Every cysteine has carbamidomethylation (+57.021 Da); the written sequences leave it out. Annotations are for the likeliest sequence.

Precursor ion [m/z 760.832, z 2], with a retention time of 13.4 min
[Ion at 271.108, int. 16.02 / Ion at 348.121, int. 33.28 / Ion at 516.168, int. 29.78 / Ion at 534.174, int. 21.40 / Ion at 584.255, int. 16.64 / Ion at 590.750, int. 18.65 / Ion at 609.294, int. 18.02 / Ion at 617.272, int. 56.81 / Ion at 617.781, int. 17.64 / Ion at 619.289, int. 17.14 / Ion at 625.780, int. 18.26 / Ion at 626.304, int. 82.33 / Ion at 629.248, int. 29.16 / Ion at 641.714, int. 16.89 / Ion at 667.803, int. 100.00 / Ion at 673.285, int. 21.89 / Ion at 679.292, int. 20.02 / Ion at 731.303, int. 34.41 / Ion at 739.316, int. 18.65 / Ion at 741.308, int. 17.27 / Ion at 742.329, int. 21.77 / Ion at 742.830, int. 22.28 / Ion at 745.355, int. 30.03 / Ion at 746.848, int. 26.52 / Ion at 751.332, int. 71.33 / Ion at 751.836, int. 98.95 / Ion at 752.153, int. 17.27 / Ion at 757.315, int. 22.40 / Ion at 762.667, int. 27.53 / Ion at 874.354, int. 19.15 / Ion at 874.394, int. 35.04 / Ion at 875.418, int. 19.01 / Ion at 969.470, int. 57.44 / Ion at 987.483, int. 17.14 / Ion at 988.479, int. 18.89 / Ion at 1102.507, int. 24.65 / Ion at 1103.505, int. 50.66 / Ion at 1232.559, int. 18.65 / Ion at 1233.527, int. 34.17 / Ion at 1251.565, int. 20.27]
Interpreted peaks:
TMD internal: 348.121
b5-H2O: 516.168
b5: 534.174
y6-NH3: 609.294
y11^2: 617.272
y6: 626.304
b6-H2O: 629.248
y12^2: 667.803
y7-H2O: 745.355
prec-H2O^2: 751.836
y8: 874.394
y9-H2O: 969.470
y9: 987.483
y9 13C: 988.479
y10: 1102.507
y11: 1233.527
Rank 1: GETMDLQ(-nh3)HGSSFTK, tentative, 40% / none of these, tentative, 60%
Measured neutral mass: 1519.649 Da

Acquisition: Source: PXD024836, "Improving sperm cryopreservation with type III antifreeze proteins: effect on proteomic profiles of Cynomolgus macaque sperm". The sample: organism: Macaca fascicularis; material: sperm. Digestion was done with trypsin. The mass spectrometer was timsTOF Pro.